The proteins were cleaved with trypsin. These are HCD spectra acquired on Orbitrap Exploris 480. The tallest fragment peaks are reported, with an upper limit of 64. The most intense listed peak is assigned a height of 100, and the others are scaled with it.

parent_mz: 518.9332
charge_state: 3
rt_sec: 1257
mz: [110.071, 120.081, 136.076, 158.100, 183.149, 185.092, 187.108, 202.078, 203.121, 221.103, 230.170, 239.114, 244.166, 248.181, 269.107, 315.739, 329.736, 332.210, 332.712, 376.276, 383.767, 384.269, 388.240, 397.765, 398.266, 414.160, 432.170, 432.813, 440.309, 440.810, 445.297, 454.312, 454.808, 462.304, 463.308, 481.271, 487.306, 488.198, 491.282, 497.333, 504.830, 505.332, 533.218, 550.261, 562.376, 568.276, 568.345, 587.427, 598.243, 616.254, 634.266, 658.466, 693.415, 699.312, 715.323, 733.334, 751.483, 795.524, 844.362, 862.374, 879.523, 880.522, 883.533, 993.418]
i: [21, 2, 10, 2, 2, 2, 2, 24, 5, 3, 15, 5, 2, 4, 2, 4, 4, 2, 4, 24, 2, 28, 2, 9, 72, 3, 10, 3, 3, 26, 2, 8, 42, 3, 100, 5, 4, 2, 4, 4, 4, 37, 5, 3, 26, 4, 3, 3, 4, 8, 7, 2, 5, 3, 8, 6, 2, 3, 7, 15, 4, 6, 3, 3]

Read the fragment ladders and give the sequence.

The precursor's neutral mass is 1553.778 Da, given m/z 518.9332 and charge 3+.

Take water plus a proton (19.018) as the start and read the y series from the C-terminus:
y1 376.276: +357.258 = K(+229.16)
y2 463.308: +87.032 = S
y3 562.376: +99.068 = V
y4 693.415: +131.039 = M
From the end of the y ladder to the whole peptide (MH+): 861.37 = a stretch of undetermined residues

The b series goes from the N-terminus, and its starting value is a proton (1.007):
b(n) 432.170: +431.163 = a stretch of undetermined residues
b(n) 533.218: +101.048 = T
b(n) 634.266: +101.048 = T
b(n) 733.334: +99.068 = V
b(n) 862.374: +129.040 = E
b(n) 993.418: +131.044 = M
Spacing between the final b ion and MH+ minus water: 543.36 = maybe K(+229.16) + W; order not shown

The steps fix <gap 431.163>TTVEMVSK(tmt), where a mass stands for residues that they leave open.

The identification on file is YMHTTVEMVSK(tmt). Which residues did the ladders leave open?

- YMH: calculated 431.163, observed 431.163
Its calculated mass is 1553.778 Da, and the precursor gives 1553.778.

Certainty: 99%
Peaks accounted for: 463.308 is y2; 562.376 is y3; 376.276 is y1; 110.071 is H immonium; 862.374 is b7; 230.170 is whole tag; 136.076 is Y immonium; 432.170 is b3; 715.323 is b6-18; 616.254 is b5-18; 634.266 is b5; 844.362 is b7-18; 733.334 is b6; 533.218 is b4; 239.114 is int HT; 693.415 is y4; 221.103 is int HT-18; 414.160 is b3-18; 993.418 is b8; 445.297 is y2-18; 269.107 is int MH; 187.108 is int VS